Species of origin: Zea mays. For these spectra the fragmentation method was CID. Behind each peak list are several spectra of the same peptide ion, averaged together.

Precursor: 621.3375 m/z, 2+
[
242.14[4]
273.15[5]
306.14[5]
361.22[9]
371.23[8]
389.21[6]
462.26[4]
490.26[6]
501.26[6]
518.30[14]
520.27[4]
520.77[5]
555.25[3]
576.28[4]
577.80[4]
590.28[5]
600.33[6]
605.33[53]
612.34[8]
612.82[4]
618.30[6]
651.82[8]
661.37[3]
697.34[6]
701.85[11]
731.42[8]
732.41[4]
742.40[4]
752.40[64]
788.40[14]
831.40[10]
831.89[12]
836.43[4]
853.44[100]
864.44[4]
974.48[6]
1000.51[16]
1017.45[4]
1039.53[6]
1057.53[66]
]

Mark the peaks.
y3: 371.23
y4: 518.30
y5: 605.33
y6: 752.40
y7: 853.44
y8: 1000.51
y9: 1057.53
b3: 242.14
b4: 389.21
b5: 490.26
y7-NH3: 836.43
y9-H2O: 1039.53
y9-H2O++: 520.27
a4: 361.22
a5: 462.26
precursor-NH3++: 612.82
int GFT: 306.14
y9-H2O++ isotope: 520.77

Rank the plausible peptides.
ALGFTFSFPVR
Match probability: 99%